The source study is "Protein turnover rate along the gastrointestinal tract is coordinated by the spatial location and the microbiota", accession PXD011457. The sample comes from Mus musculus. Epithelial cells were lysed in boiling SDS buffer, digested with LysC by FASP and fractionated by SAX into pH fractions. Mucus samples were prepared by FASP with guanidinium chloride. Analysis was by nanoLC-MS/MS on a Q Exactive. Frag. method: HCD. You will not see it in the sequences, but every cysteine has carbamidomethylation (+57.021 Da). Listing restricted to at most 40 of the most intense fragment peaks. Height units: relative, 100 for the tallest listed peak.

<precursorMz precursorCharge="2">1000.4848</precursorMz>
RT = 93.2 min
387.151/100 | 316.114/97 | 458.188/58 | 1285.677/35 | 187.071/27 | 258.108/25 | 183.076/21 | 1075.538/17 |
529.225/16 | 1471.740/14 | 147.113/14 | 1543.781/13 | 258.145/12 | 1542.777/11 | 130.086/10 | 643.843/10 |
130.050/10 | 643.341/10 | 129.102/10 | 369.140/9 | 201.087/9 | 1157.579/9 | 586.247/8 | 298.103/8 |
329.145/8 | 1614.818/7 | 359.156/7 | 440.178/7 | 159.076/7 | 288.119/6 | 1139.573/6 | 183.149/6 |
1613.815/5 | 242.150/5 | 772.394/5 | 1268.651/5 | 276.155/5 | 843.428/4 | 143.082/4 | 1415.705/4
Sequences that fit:
  [Acetyl]-SADAAAGEPLPRLCCLEK - near certain
Molecular formula: C83H138N24O29S2
Monoisotopic mass: 1998.9503 Da
Measured neutral mass: 1998.955 Da
Order not shown by the fragments: P9-L10, P11-L16
Peak identities:
387.151/100 <b4> | 316.114/97 <b3> | 458.188/58 <b5> | 1285.677/35 <y10> | 187.071/27 <int(AD)> | 258.108/25 <int(ADA)> | 183.076/21 <b2-H2O> | 1075.538/17 <y8> |
529.225/16 <b6> | 1471.740/14 <y12> | 147.113/14 <y1> | 1543.781/13 <y13 iso1> | 258.145/12 <y2-H2O> | 1542.777/11 <y13> | 130.086/10 <y1-NH3> | 643.843/10 <y10²⁺ iso1> |
130.050/10 <b1> | 643.341/10 <y10²⁺> | 129.102/10 <y1-H2O> | 369.140/9 <b4-H2O> | 201.087/9 <b2> | 1157.579/9 <?> | 586.247/8 <b7> | 298.103/8 <b3-H2O> |
329.145/8 <int(ADAA)> | 1614.818/7 <y14 iso1> | 359.156/7 <a4> | 440.178/7 <b5-H2O> | 159.076/7 <int(AD-CO)> | 288.119/6 <a3> | 1139.573/6 <?> | 183.149/6 <?> |
1613.815/5 <y14> | 242.150/5 <?> | 772.394/5 <?> | 1268.651/5 <y10-NH3> | 276.155/5 <y2> | 843.428/4 <?> | 143.082/4 <int(AA)> | 1415.705/4 <?>